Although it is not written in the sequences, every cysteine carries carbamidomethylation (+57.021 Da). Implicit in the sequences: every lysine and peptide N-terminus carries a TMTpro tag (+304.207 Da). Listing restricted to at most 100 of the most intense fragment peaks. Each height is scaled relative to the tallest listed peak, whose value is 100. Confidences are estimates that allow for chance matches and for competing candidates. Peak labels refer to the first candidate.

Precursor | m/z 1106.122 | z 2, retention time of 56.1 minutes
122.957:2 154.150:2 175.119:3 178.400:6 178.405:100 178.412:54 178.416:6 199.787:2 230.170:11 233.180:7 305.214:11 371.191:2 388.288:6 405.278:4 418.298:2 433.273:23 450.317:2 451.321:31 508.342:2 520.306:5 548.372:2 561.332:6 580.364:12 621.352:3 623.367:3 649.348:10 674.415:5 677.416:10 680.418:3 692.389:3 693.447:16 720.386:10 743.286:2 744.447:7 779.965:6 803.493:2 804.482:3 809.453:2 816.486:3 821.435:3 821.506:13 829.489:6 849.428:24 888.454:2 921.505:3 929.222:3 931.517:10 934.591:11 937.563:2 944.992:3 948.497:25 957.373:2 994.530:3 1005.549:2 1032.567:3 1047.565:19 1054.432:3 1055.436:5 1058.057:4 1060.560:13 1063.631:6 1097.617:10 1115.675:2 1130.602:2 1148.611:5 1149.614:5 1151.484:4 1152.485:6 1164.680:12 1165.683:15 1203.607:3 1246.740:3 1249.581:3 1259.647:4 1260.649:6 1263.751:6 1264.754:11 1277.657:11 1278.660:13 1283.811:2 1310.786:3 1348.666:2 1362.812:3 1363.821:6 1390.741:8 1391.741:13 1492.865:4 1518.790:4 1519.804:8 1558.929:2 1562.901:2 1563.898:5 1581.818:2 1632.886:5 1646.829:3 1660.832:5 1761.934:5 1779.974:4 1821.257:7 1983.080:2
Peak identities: y1+ +K 451.321, y2+ +E 580.364, y3+ +L 693.447, y4+ +Q 821.506, y5+ +I 934.591, y6+ +E 1063.631, y7+ +T 1164.680, y8+ +V 1263.751, y9+ +V 1362.812, y11+ +AE 1562.901, b1+ +Q 433.273, b2+ +S 520.306, b3+ +E 649.348, b4+ +A 720.386, b5+ +E 849.428, b6+ +V 948.497, b7+ +V 1047.565, b8+ +T 1148.611, b9+ +E 1277.657, b10+ +I 1390.741, b11+ +Q 1518.790, y4-H2O+ 803.493, y4-NH3+ 804.482, y8-H2O++ 623.367, y13-NH3+ 1761.934, b8-H2O+ 1130.602, b9-H2O+ 1259.647, a1+ 405.278, a3+ 621.352, a4+ 692.389, a5+ 821.435, precursor-NH3++ 1097.617, internal-EIQ 371.191, intact tag 305.214, b8+ isotope 1149.614, y7+ isotope 1165.683, b9+ isotope 1278.660, b10+ isotope 1391.741
Proposed peptides:
1. QSEAEVVTEIQLEK, probability 99%
Modifications: only the fixed ones
Molecular formula: C84[13C]14H165N19[15N]4O33
Calculated monoisotopic mass: 2210.2291 Da
Share of listed intensity explained: 47%
Bond coverage: 13 of 13
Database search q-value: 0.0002
Order not fixed by the main ion series: none

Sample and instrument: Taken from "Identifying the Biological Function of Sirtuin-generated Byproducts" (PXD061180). Organism(s): Homo sapiens. Conditions of this sample: strain: HCT116; material: cell lysate; extract: soluble fraction after 48-58 °C heat gradient; multiplexed treatments: water control, O-acetyl-ADP-ribose, ADP-ribose, nicotinamide, NAD, AMP (1 mM each). Protease used: trypsin. MS instrument: Orbitrap Fusion Lumos | fragmentation: HCD.